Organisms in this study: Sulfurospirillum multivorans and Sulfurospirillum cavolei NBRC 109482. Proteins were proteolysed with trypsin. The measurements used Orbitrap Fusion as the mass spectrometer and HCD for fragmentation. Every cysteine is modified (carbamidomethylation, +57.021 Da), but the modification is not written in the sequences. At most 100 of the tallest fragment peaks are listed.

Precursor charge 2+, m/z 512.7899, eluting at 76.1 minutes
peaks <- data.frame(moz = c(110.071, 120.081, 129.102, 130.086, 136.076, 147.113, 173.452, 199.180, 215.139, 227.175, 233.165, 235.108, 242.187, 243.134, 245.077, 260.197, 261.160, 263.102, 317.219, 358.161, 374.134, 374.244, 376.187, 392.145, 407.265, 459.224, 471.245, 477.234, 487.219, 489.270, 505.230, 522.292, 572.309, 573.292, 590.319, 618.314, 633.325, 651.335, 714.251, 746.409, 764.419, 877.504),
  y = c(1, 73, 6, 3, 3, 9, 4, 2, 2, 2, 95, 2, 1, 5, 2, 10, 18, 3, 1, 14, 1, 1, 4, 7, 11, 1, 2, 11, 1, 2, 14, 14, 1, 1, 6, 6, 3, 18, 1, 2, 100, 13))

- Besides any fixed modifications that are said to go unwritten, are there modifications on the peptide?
  No, nothing to report.

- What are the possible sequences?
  {"FILEDFLK": 0.99}

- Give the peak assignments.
  147.113 is y1 +K, 260.197 is y2 +L, 407.265 is y3 +F, 522.292 is y4 +D, 651.335 is y5 +E, 764.419 is y6 +L, 877.504 is y7 +I, 261.160 is b2 +FI, 374.244 is b3 +L, 618.314 is b5 +ED, 129.102 is y1-H2O, 130.086 is y1-NH3, 242.187 is y2-H2O, 633.325 is y5-H2O, 746.409 is y6-H2O, 233.165 is a2, 590.319 is a5, 199.180 is IL-CO internal, 215.139 is LE-CO internal, 227.175 is IL internal, 235.108 is DF-CO internal, 243.134 is LE internal, 245.077 is ED internal, 263.102 is DF internal, 358.161 is LED internal, 374.134 is EDF-H2O internal, 376.187 is DFL internal, 392.145 is EDF internal, 471.245 is ILED internal, 505.230 is LEDF internal, 120.081 is F immonium